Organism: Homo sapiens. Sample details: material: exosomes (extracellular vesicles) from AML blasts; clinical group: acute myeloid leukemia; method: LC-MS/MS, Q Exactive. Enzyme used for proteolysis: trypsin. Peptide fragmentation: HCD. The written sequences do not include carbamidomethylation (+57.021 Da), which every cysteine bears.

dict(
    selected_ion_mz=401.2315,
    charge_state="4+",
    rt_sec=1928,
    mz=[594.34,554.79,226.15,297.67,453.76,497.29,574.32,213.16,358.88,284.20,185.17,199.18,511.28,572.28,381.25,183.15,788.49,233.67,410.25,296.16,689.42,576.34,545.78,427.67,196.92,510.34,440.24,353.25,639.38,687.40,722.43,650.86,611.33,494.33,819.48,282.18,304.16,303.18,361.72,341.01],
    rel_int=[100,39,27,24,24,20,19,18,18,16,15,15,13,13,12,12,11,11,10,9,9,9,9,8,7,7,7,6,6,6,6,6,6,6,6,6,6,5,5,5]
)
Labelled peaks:
ion	m/z
y2+	303.18
y4+	497.29
y5+	594.34
y5++	297.67
y6+	722.43
y6++	361.72
y7+	819.48
y7++	410.25
y8++	453.76
y9++	511.28
y10++	554.79
y11++	611.33
y12+++	440.24
b2+	213.16
b3+	284.20
b4+	381.25
b5+	494.33
y10-H2O++	545.78
y12-H2O++	650.86
a2+	185.17
a4+	353.25
int PK	226.15
int API	282.18
Candidates, best first:
- IVAPISDSPKPPPQR	99%
Mass error: +2.0 ppm | Explained intensity: 69% | Bonds covered: 11 of 14 | Protein match: 6-phosphogluconolactonase (PGLS, O95336) | Position in protein: 171-185 | Observed mass: 1600.897 Da | Order taken from the database: I1-V2, Q14-R15